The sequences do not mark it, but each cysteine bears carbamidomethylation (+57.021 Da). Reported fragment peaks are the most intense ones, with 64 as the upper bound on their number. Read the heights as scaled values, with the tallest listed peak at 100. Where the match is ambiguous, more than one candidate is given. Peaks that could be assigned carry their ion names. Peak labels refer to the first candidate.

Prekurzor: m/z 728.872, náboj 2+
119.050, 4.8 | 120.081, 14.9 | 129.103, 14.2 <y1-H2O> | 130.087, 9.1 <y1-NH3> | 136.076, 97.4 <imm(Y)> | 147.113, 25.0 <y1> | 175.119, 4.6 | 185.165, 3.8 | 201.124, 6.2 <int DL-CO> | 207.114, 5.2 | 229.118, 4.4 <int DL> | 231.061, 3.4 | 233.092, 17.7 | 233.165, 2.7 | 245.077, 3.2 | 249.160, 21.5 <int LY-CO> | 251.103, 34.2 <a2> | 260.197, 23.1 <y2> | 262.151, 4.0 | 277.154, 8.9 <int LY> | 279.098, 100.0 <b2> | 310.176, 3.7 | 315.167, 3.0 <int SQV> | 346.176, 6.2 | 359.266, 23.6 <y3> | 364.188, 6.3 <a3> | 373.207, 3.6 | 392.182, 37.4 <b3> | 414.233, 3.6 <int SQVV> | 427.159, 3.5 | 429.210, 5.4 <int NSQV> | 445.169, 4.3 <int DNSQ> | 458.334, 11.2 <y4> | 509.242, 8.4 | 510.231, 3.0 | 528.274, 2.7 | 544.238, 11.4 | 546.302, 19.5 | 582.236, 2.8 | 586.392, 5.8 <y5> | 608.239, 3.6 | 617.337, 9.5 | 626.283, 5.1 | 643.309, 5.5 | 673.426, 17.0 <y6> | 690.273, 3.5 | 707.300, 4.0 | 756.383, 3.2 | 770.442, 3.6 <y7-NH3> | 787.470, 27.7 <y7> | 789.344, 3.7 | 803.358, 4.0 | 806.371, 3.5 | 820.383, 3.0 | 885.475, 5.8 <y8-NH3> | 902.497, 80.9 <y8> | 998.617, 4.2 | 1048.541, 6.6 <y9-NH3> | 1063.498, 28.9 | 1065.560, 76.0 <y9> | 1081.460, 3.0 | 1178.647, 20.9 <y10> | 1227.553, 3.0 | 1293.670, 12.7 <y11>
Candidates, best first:
1. YDLYDNSQVVLK [firm, 99%]
Formula: C66H101N15O22; Theoretical neutral mass: 1455.7246 Da; Source protein: Cytoplasmic tyrosine-protein kinase BMX (BMX, P51813); Protein positions: 613-624; Taxon: Homo sapiens

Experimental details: Taxon: Homo sapiens. Fragmentation was done with HCD.